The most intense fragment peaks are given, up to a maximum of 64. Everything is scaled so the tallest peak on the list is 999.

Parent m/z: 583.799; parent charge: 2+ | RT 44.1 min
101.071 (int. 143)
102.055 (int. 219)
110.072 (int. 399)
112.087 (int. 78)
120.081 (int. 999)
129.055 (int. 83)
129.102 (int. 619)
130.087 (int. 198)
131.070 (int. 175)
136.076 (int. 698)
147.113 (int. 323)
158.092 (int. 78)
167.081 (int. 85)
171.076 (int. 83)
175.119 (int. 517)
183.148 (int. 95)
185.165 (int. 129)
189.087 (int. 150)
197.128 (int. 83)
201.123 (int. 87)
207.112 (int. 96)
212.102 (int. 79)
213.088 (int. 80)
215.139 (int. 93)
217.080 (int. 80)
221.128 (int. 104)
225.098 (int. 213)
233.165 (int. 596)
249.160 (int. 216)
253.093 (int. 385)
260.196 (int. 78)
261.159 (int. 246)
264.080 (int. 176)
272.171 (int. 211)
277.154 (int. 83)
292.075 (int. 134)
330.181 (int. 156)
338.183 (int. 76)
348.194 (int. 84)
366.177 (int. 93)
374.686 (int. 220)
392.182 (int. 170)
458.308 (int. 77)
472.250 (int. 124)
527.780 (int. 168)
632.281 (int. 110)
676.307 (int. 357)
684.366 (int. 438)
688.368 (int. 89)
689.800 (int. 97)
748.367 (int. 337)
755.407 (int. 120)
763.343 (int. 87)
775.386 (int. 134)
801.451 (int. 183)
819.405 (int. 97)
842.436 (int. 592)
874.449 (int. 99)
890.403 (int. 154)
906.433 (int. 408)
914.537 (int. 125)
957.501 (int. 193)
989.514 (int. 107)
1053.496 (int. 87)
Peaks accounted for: 120.081 (Imm-F), 233.165 (a2), 842.436 (y8-CH4SO), 175.119 (y1), 684.366 (y6-CH4SO), 906.433 (y8), 748.367 (y6), 261.159 (b2), 374.686 (y6^2), 102.055 (Imm-E), 330.181 (b3-H2O), 755.407 (y7-CH4SO), 819.405 (y7), 366.177 (y6-NH3^2), 1053.496 (y9), 348.194 (b3), 158.092 (y1-NH3), 112.087 (Imm-R-NH3)
Possible identities:
#1 IFSAPSM[Oxidation]LER (prob. 0.99)
Modified residues: oxidation on M7; Chemical formula: C51H83N13O16S; From protein: Zinc finger and BTB domain-containing protein 40 (ZBTB40, Q9NUA8); Location: 986-995; Stretches of unproven order: P5-E9

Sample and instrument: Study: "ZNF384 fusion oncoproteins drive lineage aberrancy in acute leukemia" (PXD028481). This sample is of Homo sapiens origin. Enzyme used for proteolysis: trypsin. MS2 spectra: HCD, acquired on Q Exactive.